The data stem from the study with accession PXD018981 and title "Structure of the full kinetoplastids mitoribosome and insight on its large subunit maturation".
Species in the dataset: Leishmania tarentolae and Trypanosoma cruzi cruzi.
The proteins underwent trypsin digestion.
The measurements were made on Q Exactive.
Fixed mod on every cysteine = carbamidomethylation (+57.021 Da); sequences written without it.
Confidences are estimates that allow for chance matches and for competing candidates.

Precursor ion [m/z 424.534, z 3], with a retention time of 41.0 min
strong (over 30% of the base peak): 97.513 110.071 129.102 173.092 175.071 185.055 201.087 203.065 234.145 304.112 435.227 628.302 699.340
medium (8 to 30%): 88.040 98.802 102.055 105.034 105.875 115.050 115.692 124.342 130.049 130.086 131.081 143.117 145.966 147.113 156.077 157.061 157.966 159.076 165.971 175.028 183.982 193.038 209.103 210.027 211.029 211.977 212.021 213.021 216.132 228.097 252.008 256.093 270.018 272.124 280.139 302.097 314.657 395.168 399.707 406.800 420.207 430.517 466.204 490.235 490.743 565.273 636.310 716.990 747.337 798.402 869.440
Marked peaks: {"147.11": "y1", "234.15": "y2", "420.21": "y4", "628.30": "y6", "314.66": "y6^2", "699.34": "y7", "798.40": "y8", "399.71": "y8^2", "869.44": "y9", "435.23": "y9^2", "203.07": "b2", "129.10": "y1-H2O", "130.09": "y1-NH3", "216.13": "y2-H2O", "490.74": "y10-H2O^2", "185.06": "b2-H2O", "256.09": "b3-H2O", "88.04": "a1", "175.07": "a2", "131.08": "internal-SA-CO", "159.08": "internal-SA", "173.09": "internal-AE-CO", "201.09": "internal-AE", "209.10": "internal-AH", "272.12": "internal-AEA", "280.14": "internal-AHA", "395.17": "internal-HAAD", "102.06": "E immonium", "110.07": "H immonium"}
Shortlist:
1. DSAEAVAHAADSK | 99%
Formula: C51H82N16O22
Share of listed intensity explained: 58%
Neutral mass: 1270.580 Da